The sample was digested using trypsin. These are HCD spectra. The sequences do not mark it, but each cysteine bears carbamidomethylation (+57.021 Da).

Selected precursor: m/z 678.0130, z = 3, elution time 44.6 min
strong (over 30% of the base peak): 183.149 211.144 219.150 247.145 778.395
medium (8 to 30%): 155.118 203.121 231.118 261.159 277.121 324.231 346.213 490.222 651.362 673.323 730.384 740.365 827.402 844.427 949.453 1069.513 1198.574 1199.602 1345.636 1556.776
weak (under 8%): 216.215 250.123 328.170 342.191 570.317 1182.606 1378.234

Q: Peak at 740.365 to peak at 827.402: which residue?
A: The residue mass of serine (S) is 87.032, which matches the gap of 87.037.

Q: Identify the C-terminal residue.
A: K, that is, lysine.

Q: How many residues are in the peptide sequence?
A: The peptide has 17 residues.

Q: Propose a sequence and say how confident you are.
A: FVVMPLFEELSHIDNNK (0.99)

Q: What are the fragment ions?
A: 183.149 PL-28 internal, 203.121 VM-28 internal, 211.144 PL internal, 219.150 a2, 231.118 VM internal, 247.145 b2, 261.159 y2, 328.170 VMP internal, 346.213 b3, 490.222 y4, 673.323 y11^2+, 740.365 y6, 778.395 y13^2+, 827.402 y7, 1069.513 y9, 1198.574 y10, 1345.636 y11

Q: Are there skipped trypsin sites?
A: There are none.